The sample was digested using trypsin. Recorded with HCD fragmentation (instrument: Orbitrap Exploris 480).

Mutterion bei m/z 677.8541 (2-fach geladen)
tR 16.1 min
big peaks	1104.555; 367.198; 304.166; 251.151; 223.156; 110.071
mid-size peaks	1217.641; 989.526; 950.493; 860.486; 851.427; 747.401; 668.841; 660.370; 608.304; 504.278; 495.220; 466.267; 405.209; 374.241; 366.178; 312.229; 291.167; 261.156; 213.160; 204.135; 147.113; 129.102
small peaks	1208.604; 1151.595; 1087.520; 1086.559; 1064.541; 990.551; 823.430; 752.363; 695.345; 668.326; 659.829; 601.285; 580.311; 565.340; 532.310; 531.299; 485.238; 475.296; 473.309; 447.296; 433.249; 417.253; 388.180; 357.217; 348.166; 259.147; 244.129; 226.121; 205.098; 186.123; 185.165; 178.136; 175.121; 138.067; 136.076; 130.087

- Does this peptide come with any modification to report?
  None to report.

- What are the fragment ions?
  147.11 -> y1 +K; 204.14 -> y2 +G; 291.17 -> y3 +S; 405.21 -> y4 +N; 504.28 -> y5 +V; 660.37 -> y7 +GV; 747.40 -> y8 +S; 860.49 -> y9 +I; 989.53 -> y10 +E; 1104.56 -> y11 +D; 1217.64 -> y12 +I; 251.15 -> b2 +HI; 366.18 -> b3 +D; 495.22 -> b4 +E; 608.30 -> b5 +I; 752.36 -> b7 +SG; 851.43 -> b8 +V; 950.49 -> b9 +V; 1064.54 -> b10 +N; 1208.60 -> b12 +SG; 129.10 -> y1-H2O; 130.09 -> y1-NH3; 186.12 -> y2-H2O; 388.18 -> y4-NH3; 1087.52 -> y11-NH3; 223.16 -> a2; 580.31 -> a5; 823.43 -> a8; 226.12 -> int SGV-H2O; 244.13 -> int SGV; 110.07 -> imm(H)

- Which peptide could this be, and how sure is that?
    HIDEISGVVNSGK | 0.99

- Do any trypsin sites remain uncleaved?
  The peptide contains none.

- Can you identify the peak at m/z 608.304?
  The peak at m/z 608.304 is the ion b5, which here means the first 5 residues (HIDEI), charge 1+.